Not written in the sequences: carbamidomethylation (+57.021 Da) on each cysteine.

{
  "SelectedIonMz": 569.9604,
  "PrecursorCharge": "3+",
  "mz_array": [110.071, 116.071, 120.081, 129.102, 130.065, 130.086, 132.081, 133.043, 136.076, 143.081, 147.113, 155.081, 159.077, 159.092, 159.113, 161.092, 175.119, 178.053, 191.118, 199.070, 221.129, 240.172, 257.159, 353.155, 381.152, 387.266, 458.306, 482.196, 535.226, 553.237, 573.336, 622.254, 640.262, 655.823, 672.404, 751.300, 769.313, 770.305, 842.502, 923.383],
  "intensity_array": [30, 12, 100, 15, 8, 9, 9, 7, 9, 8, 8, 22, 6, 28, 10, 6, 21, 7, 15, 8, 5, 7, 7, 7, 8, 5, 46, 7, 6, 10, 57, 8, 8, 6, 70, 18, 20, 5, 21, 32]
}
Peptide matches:
1. DAGHTASEPGIVDALVR (confident, 99%)
Monoisotopic mass: 1706.8588 Da | Backbone bonds with an ion: 12 of 16 | Precursor neutral mass: 1706.859 Da
Interpreted peaks: y1+ 175.119; y3+ 387.266; y4+ 458.306; y5+ 573.336; y6+ 672.404; y8+ 842.502; b4+ 381.152; b5+ 482.196; b6+ 553.237; b7+ 640.262; b8+ 769.313; b10+ 923.383; y2-NH3+ 257.159; b6-H2O+ 535.226; b7-H2O+ 622.254; b8-H2O+ 751.300; a2+ 159.077; a4+ 353.155; int PG 155.081; immonium H 110.071

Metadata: Digestion protease: trypsin. Recorded on Orbitrap Fusion. The software merged each recognised isotope cluster into one peak at charge 1.